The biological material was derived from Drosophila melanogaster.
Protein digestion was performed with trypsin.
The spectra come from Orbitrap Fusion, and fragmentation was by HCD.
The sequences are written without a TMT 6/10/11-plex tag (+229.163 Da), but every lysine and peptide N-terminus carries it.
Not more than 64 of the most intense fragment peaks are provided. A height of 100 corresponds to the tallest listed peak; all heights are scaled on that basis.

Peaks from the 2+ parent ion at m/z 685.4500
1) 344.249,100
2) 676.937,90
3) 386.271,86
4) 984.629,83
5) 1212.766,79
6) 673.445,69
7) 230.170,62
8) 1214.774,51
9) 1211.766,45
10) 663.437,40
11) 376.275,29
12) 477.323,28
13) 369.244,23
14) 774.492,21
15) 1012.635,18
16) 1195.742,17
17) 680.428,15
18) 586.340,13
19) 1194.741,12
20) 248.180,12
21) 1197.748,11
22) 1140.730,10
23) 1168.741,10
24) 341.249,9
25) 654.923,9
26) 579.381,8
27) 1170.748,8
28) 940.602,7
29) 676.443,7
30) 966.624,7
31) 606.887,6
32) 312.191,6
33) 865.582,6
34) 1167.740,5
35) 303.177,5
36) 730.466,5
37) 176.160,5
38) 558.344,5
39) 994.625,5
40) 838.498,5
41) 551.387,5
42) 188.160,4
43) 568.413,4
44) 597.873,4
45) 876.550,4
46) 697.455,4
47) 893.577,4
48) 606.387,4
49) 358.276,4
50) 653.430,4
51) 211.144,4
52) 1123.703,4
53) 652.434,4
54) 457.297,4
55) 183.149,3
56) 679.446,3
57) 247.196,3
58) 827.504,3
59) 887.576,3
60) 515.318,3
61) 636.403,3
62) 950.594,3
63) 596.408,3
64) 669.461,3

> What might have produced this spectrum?
RPITPVTK, probability 0.99

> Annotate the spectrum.
183.149 = internal PI-CO, 211.144 = internal PI, 230.170 = cleaved tag, 312.191 = internal PIT, 358.276 = a1, 376.275 = y1, 386.271 = b1, 477.323 = y2, 568.413 = a3, 579.381 = b3-NH3, 596.408 = b3, 669.461 = a4, 673.445 = y4, 676.443 = p-H2O^2, 676.937 = p-NH3^2, 679.446 = b4-H2O, 680.428 = b4-NH3, 697.455 = b4, 774.492 = y5, 865.582 = a6, 876.550 = b6-NH3, 887.576 = y6, 893.577 = b6, 966.624 = y7-H2O, 984.629 = y7, 994.625 = b7